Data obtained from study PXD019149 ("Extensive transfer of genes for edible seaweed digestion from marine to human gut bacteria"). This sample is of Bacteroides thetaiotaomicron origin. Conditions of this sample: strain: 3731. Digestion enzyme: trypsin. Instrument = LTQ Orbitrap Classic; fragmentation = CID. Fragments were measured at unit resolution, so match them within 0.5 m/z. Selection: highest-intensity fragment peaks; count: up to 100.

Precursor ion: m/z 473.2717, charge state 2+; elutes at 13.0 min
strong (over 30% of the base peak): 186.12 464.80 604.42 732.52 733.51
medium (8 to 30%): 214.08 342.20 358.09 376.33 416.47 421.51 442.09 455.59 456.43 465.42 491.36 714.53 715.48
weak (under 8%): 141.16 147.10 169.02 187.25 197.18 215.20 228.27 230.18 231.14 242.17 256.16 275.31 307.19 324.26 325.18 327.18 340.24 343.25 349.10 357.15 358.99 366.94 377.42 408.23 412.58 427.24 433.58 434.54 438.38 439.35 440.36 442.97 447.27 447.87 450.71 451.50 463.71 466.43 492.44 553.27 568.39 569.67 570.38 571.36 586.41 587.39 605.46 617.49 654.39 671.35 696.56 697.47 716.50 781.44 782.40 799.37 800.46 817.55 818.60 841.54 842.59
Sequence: NVQLDTKK [99%]
Molecular formula: C40H72N12O14 | Precursor mass error: -0.3 ppm | Cleavages seen: 7 of 7 | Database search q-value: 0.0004 | From protein: Na(+)-translocating NADH-quinone reductase subunit C (nqrC, A0A6I0QNP5) | Position in protein: 40-47 | Species: Bacteroides thetaiotaomicron
Annotated peaks: 147.10 y1, 186.12 a2, 214.08 b2, 325.18 b3-NH3, 342.20 b3, 366.94 y6^2+, 376.33 y3, 377.42 y3 M+1, 416.47 y7^2+, 438.38 b4-NH3, 491.36 y4, 492.44 y4 M+1, 570.38 b5, 571.36 b5 M+1, 586.41 y5-H2O, 604.42 y5, 605.46 y5 M+1, 671.35 b6, 714.53 y6-H2O, 715.48 y6-NH3, 716.50 y6-NH3 M+1, 732.52 y6, 733.51 y6 M+1, 799.37 b7